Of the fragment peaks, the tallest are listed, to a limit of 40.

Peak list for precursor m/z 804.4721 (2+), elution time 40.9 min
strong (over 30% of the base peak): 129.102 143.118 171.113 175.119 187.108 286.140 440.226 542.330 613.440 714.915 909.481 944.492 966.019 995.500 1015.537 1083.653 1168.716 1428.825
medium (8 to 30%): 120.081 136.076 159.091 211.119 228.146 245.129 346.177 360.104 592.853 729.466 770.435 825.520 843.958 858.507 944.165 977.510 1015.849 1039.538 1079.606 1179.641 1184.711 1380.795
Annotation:
175.119,y1
211.119,b2-NH3
228.146,b2
440.226,b4
613.440,y5
825.520,y7
995.500,b9
1168.716,y10
1380.795,y12
Call: ARPDMIVPDLLVLR, 90%
Modifications: none; Elemental formula: C72H126N20O19S; Calculated monoisotopic mass: 1606.9229 Da; Cleavages seen: 5 of 13; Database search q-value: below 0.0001; Species: Akkermansia muciniphila; Neutral mass: 1606.930 Da; Order not shown by the fragments: A1-R2, P3-D4, M5-V7, P8-D9, L10-L13
Further peaks fit a co-eluting peptide: VADVDDELAEKVLMEEPFTPKELKEAIR [z=4] - b2 171.113, b3 286.140, y6 729.466, y7 858.507, y9 1083.653, y12 1428.825

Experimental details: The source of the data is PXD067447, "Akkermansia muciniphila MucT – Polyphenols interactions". Sample: Akkermansia muciniphila ATCC BAA-835. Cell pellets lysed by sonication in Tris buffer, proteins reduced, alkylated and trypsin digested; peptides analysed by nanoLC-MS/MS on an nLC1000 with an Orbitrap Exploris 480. The sample: strain: MucT (ATCC BAA-835); material: cells; medium: basal medium; treatment: vehicle control; time: 21 h. The proteins underwent trypsin digestion. Mass spectrometer Orbitrap Exploris 480, fragmentation HCD.